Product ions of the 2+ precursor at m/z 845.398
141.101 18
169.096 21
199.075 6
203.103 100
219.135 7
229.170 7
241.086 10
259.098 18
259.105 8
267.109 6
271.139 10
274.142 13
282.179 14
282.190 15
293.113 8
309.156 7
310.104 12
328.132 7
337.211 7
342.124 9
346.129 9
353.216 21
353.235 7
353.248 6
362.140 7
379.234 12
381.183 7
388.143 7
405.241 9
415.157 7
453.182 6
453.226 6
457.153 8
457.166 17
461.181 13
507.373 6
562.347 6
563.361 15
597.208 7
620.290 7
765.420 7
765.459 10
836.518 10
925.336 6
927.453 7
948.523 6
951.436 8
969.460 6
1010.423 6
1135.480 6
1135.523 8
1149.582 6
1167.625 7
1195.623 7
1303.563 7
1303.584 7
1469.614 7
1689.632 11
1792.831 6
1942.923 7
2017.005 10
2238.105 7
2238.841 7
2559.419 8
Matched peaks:
- y2, 203.103
- y3, 274.142
- y8, 765.459
- b3, 346.129
- b8, 925.336
- b10, 1135.480
- b12, 1303.563
- b2-H2O, 199.075
- b4-H2O, 457.153
- PALA internal, 353.216
- APLP internal, 379.234
Rank 1: ESEEEYSAPLPALAPS
Confidence: 90%
Alternative assignments: n/a
PTMs: none
Chemical formula: C74H112N16O29
Bond coverage: 6 of 15
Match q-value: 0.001
Source protein: Peptidyl-glycine alpha-amidating monooxygenase (PAM, P19021)
Order taken from the database: E1-E3, E4-A8, P9-L10, P11-A12, P15-S16

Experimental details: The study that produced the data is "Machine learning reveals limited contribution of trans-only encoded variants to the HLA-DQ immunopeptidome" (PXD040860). The sample was prepared from Homo sapiens. Sample details: run type: fraction series; strain: IHW09090; material: HLA-homozygous B lymphoblastoid cells; medium: RPMI with 15% fetal bovine serum and sodium pyruvate; extract: HLA-DQ-bound peptides (SPVL3 antibody affinity eluate); fraction: RP-HPLC fraction 22. Measurement was carried out with no protease digestion. The instrument used was TripleTOF 5600.